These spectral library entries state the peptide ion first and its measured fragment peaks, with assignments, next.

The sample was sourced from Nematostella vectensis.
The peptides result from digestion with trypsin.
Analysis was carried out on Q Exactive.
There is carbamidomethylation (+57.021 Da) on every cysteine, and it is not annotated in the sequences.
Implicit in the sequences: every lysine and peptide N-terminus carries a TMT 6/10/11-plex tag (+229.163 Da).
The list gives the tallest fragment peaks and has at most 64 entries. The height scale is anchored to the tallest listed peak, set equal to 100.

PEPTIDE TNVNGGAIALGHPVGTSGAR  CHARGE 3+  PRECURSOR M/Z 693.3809
110.071	100	imm H
112.087	2	imm R-NH3
157.133	3	internal AI-CO
158.092	4	y1-NH3
167.092	18	internal GH-CO
169.133	9	internal PV-CO
175.118	14	y1
176.159	5	?
178.061	4	?
185.128	3	internal AI
188.159	3	?
195.087	11	internal GH
197.128	4	internal PV
230.169	21	tag ion
235.118	4	internal HP
301.206	2	?
308.171	3	internal LGH
316.175	2	?
331.216	3	b1
344.212	8	?
376.275	6	?
390.209	2	y4
417.264	3	a2
445.260	11	b2
504.332	4	?
516.333	3	a3
530.275	2	?
544.328	8	b3
546.306	6	?
548.277	15	y6
574.301	17	?
613.843	3	?
647.345	9	y7
658.370	8	b4
698.364	3	b5-NH3
701.419	3	?
715.391	10	b5
726.386	5	y8-H2O
744.397	100	y8
754.402	4	b6-H2O
772.412	29	b6
815.454	7	a7
825.438	3	b7-H2O
826.422	3	b7-NH3
843.449	64	b7
863.445	7	y9-H2O
881.455	12	y9
928.538	3	a8
938.476	20	y10
956.533	20	b8
1027.569	21	b9
1043.566	2	?
1045.608	7	?
1051.560	8	y11
1122.597	8	y12
1140.655	8	b10
1197.676	15	b11
1227.592	2	?
1228.595	7	?
1306.753	4	?
1367.716	2	?
1460.778	3	?
1921.061	5	?
2061.163	3	?
Confidence: 0.99